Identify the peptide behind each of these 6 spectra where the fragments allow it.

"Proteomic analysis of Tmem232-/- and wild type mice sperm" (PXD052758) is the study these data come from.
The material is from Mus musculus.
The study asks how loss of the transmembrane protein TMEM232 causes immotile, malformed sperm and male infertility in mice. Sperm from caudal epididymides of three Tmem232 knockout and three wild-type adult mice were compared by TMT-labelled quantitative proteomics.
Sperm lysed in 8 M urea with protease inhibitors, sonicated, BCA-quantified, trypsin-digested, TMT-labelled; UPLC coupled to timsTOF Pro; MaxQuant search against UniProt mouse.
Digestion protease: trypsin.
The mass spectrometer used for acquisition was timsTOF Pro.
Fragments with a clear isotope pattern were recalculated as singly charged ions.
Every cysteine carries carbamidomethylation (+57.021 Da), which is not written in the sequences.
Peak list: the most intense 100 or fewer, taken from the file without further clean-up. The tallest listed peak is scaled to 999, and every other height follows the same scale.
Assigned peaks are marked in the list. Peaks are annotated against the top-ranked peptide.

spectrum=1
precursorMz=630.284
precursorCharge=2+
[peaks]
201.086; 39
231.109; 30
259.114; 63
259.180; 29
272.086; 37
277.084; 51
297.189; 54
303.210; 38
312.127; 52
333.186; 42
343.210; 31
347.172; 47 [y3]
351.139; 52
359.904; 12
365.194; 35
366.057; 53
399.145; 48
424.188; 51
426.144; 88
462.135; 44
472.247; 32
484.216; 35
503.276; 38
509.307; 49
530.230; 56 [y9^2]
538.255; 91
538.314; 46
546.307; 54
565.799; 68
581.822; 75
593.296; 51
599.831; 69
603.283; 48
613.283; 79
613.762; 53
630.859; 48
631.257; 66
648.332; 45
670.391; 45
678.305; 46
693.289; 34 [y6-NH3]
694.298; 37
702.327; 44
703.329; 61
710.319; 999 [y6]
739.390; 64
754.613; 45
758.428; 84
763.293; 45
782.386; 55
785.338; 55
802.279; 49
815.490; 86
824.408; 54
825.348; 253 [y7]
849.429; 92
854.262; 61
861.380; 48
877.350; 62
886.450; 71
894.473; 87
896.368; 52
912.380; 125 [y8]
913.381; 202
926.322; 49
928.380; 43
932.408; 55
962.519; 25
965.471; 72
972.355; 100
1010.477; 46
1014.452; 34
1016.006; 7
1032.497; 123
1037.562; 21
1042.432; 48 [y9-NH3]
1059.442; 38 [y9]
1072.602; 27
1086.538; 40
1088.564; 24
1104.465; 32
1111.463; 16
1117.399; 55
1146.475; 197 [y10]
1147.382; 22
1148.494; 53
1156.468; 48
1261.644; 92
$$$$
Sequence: ISFSDPEHGDR
Assignment confidence: very strong, 99%
Share of listed intensity explained: 30%
Bonds covered: 6 of 10

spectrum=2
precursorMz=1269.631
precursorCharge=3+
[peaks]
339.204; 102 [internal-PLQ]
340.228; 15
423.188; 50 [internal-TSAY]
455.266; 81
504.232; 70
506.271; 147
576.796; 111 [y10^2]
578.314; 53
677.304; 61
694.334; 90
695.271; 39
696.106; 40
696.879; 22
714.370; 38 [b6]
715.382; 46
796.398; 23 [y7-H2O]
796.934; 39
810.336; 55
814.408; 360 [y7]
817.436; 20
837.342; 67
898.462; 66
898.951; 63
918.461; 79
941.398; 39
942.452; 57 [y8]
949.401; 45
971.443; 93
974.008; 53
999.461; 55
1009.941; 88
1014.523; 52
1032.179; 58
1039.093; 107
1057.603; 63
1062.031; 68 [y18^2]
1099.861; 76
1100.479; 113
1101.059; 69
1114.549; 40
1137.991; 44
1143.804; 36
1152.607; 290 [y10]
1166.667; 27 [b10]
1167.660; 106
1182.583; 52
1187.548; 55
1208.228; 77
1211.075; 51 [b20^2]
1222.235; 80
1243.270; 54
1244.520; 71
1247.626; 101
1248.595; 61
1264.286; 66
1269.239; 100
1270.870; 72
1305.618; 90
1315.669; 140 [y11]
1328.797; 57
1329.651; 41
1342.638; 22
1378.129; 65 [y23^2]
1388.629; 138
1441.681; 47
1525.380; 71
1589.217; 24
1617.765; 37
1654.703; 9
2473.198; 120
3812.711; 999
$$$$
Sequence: (pyro)-QVYQIVKPLNPNFCFLQCTSAYPLQPEDANLR
Assignment confidence: strong, 90%
Share of listed intensity explained: 23%
Bonds covered: 9 of 31
Species: Mus musculus

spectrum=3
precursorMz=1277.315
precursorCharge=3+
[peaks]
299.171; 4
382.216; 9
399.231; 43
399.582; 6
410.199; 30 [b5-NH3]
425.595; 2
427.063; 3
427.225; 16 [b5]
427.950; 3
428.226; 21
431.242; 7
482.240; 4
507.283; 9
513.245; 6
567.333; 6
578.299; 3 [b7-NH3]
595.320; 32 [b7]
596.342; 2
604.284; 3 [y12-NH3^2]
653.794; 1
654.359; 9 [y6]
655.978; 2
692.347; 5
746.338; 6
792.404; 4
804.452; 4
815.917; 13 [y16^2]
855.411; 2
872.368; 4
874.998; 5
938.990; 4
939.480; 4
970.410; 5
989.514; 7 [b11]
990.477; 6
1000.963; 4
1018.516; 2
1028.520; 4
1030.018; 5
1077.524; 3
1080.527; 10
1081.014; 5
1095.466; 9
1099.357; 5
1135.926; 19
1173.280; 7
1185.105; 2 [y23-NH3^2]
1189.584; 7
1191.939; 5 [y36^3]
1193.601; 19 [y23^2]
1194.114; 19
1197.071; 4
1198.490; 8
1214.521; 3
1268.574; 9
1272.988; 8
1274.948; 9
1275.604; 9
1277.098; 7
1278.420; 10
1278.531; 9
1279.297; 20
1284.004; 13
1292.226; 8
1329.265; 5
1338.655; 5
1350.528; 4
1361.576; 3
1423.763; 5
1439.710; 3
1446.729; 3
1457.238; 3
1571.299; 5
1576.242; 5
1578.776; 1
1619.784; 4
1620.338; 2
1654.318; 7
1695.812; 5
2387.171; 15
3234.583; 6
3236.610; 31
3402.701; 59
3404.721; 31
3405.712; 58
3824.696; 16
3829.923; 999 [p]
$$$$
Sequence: AGQGIPAPPEASPTAVPEPSTPFPPVLASGMSHPPPTSR
Assignment confidence: weak, 60%
Not ruled out: none of these (weak, 40%)

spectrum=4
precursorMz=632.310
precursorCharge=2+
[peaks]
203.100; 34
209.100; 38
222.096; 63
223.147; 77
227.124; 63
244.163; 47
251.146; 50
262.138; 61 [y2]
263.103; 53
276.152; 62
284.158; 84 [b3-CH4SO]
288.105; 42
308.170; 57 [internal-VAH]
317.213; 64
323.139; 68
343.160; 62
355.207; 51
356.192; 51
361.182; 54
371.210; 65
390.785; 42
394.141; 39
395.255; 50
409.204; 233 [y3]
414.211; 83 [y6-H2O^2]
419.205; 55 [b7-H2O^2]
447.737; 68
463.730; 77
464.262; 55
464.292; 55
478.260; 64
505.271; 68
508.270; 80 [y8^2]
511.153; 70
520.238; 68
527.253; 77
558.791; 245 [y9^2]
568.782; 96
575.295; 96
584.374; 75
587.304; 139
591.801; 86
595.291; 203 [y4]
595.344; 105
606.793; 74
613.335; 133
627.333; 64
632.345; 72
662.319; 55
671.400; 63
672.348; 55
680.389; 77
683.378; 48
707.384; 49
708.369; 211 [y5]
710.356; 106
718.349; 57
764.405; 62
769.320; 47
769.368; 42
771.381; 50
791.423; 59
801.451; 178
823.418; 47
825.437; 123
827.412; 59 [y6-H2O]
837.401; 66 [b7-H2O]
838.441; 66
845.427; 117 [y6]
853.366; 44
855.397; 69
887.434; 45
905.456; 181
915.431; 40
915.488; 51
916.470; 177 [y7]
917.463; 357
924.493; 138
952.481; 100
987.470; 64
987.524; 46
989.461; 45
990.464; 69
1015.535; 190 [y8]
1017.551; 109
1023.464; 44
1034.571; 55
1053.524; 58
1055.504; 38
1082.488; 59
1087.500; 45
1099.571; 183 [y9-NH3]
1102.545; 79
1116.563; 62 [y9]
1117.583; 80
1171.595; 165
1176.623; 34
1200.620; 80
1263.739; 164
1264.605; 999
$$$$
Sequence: M(ox)TVAHLWFDK
Assignment confidence: very strong, 99%
Share of listed intensity explained: 23%
Bonds covered: 8 of 9
Species: Mus musculus

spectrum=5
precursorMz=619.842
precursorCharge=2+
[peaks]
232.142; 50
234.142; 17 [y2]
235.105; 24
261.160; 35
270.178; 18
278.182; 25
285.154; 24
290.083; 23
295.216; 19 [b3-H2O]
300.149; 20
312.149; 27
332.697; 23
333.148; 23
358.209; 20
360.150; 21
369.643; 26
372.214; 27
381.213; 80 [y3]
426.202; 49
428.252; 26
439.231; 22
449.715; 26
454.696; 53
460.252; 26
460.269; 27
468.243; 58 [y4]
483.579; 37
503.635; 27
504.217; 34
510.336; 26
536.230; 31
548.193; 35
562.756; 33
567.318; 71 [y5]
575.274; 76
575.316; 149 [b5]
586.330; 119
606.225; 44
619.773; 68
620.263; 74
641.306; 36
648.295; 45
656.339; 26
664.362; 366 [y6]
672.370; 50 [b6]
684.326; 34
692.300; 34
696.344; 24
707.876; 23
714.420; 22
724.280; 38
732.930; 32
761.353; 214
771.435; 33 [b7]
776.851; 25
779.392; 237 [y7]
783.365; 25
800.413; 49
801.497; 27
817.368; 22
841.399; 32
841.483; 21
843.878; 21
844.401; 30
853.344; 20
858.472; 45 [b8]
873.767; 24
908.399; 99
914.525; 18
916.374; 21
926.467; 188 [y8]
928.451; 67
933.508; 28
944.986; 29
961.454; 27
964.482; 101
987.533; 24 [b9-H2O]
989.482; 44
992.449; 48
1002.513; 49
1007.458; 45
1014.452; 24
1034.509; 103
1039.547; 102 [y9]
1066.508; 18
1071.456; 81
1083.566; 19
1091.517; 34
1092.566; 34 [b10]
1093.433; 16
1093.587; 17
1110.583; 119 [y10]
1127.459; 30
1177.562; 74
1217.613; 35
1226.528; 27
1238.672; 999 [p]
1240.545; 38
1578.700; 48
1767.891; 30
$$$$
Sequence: KALFDPVSFSK
Assignment confidence: very strong, 99%
Share of listed intensity explained: 45%
Bonds covered: 10 of 10
Species: Mus musculus

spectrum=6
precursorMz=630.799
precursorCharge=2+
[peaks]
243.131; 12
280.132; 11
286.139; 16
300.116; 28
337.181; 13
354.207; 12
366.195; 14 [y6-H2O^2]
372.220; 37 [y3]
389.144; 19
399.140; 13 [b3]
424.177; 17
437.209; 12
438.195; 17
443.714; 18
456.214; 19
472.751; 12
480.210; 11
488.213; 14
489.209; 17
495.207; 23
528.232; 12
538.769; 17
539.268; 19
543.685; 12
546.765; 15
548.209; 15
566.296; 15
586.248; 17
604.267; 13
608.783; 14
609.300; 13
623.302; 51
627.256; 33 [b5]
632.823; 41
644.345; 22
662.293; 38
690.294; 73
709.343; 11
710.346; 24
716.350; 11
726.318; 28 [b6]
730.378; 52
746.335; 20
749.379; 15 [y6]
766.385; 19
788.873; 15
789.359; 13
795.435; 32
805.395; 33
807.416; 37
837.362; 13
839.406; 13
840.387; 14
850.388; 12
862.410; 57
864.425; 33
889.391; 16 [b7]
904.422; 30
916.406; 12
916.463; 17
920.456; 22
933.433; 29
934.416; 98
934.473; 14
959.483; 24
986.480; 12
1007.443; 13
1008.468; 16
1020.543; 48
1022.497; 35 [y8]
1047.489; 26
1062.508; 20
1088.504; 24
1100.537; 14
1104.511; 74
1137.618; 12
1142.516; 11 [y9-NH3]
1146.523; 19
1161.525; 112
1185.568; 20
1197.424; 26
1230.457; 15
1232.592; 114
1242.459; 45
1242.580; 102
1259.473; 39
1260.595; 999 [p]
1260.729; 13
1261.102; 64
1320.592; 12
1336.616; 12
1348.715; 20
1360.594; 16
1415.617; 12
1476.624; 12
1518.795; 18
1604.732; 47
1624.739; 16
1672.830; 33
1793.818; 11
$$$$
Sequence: THCIDVYPQK
Assignment confidence: strong, 90%
Share of listed intensity explained: 34%
Bonds covered: 6 of 9
Species: Mus musculus